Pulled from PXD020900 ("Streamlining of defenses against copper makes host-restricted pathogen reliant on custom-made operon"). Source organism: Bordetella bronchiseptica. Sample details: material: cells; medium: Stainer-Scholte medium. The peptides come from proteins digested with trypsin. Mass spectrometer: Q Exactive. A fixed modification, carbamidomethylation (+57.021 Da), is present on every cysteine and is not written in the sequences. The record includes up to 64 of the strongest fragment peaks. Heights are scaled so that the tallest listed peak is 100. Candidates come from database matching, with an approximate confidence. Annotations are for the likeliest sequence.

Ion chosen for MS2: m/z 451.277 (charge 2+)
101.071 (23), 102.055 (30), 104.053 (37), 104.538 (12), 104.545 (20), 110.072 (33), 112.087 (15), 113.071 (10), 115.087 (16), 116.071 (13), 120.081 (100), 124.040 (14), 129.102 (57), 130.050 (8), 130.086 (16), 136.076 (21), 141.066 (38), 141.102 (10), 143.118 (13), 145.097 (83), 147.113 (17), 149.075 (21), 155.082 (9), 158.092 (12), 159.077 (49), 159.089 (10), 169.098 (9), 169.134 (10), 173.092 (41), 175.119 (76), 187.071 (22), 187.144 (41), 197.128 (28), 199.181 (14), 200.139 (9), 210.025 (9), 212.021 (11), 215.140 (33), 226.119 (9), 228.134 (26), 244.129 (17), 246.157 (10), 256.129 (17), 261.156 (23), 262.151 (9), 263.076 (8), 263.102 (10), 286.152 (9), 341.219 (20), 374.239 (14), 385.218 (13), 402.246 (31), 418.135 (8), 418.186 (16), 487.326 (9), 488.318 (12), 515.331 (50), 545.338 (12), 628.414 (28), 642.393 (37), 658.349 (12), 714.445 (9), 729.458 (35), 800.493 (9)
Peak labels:
a2	145.097
y1	175.119
y4	515.331
b2	173.092
y6	729.458
y3	402.246
y5	628.414
immonium Q	101.071
LVQ internal	341.219
b3-H2O	256.129
immonium R-NH3	112.087
y3-NH3	385.218
y1-NH3	158.092
y2-NH3	286.152
b2-H2O	155.082
y7	800.493
Suggested sequence: TATLLVQR - secure, 99%
Mods: none | Molecular formula: C39H72N12O12 | Calculated monoisotopic mass: 900.5393 Da | Intensity explained: 33% | Backbone bonds with an ion: 6 of 7 | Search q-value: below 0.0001 | Protein match: Acriflavine resistance protein A (acrA, A0ABR4RF11) | Observed mass: 900.539 Da | Order not shown by the fragments: V6-Q7